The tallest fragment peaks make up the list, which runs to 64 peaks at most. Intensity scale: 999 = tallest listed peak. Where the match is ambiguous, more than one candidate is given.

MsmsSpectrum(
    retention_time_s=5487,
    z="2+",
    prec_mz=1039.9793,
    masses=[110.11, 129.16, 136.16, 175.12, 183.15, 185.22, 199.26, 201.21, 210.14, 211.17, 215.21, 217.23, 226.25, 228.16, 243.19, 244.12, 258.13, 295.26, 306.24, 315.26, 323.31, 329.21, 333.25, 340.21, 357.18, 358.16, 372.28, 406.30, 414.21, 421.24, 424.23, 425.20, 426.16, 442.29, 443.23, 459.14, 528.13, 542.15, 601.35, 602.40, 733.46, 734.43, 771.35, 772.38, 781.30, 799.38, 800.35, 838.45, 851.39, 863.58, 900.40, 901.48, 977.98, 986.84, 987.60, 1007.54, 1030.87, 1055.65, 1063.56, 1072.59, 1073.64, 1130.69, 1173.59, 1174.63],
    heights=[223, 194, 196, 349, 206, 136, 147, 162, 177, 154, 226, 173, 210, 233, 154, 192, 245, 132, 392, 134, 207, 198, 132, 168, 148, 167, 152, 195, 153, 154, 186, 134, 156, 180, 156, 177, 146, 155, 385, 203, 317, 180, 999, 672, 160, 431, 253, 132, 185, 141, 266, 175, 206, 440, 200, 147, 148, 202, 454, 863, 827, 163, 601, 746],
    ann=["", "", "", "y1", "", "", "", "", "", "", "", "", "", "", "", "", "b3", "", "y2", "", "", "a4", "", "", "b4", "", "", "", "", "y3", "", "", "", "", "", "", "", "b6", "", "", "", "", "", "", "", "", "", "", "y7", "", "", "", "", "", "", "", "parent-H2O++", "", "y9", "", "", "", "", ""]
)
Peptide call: AADVNAMLDDPDAVFIDMR, probability 90%
Modified residues: none | Calculated mass: 2077.9449 Da | Precursor error: -0.4 ppm | Matched intensity: 15% | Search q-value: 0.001

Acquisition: Sample details: organism: Salmonella enterica serovar Typhimurium; material: cells; medium: M9CA medium with glucose. For digestion, trypsin was used. The spectra were recorded on Orbitrap Fusion Lumos. Low-resolution MS/MS; allow 0.5 m/z on fragment masses.